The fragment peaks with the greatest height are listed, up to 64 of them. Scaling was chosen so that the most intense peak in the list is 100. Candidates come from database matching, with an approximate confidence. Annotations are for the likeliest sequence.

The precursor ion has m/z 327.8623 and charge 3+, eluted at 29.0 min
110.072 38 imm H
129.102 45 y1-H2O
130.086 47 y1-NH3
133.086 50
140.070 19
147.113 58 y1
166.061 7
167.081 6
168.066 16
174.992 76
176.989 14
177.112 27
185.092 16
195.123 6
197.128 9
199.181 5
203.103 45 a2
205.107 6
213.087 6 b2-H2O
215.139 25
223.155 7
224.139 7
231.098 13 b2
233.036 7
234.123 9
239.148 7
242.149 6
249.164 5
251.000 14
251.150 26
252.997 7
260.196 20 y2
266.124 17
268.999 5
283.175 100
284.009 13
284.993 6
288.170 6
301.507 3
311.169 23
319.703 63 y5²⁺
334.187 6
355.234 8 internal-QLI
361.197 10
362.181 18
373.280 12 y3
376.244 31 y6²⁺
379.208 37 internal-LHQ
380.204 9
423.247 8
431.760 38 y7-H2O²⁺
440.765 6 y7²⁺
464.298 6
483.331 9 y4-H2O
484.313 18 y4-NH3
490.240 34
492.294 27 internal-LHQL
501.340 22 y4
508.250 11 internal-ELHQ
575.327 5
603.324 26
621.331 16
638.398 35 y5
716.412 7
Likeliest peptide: TELHQLIK - 99%
Mods: none | Formula: C44H76N12O13 | Calculated mass: 980.5655 Da | Mass error: -0.4 ppm | Bond coverage: 7 of 7 | From protein: SAGA-associated factor 29 (SGF29, Q96ES7) | Protein positions: 15-22 | Organism: Homo sapiens | Residues whose order the peaks leave open: none

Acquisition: This sample is of Homo sapiens origin. Peptides were fragmented with HCD.